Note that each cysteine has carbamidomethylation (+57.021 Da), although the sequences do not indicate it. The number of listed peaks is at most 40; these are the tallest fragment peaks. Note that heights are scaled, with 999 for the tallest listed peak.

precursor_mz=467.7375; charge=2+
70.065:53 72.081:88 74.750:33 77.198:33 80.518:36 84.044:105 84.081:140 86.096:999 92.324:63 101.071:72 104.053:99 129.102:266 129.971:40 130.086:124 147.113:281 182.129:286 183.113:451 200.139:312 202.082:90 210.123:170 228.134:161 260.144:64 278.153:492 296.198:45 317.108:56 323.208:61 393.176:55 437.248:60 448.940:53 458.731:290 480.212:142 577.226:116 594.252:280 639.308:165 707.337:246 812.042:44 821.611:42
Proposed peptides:
* QVINSDMK (0.99)
Mods: none
Precursor mass error: +1.6 ppm
Explained intensity: 81%
Backbone bonds with an ion: 6 of 7
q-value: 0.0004
Order not shown by the fragments: Q1-V2
Marked peaks: 147.11 y1, 278.15 y2, 393.18 y3, 480.21 y4, 594.25 y5, 707.34 y6, 228.13 b2, 129.10 y1-H2O, 130.09 y1-NH3, 260.14 y2-H2O, 577.23 y5-NH3, 210.12 b2-H2O, 323.21 b3-H2O, 437.25 b4-H2O, 639.31 b6-H2O, 101.07 a1, 200.14 a2, 458.73 prec-H2O++, 202.08 int NS, 317.11 int NSD, 72.08 imm V, 84.04 imm Q-NH3, 84.08 imm K-NH3, 86.10 imm L/I, 104.05 imm M

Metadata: The study sought Arabidopsis apoplastic proteases that cleave bacterial flagellin at the C-terminus of the flg22 epitope. Proteins secreted into submerged culture medium were separated by native two-dimensional electrophoresis, active gel pieces were found with a fluorescence-quenching substrate and identified by in-gel digestion proteomics. Flagellin digests made with medium from wild-type and subtilase mutant plants were compared, and the leaf apoplast proteome was compared with the submerged culture medium proteome. Recorded for this sample: organism: Arabidopsis thaliana; strain: Columbia; material: native 2D gel piece of submerged culture medium; genotype: wild type; medium: B5 liquid medium with 1% sucrose; extract: in-gel Lys-C/trypsin digest. enzyme=trypsin. Spectra were recorded on Q Exactive using HCD fragmentation.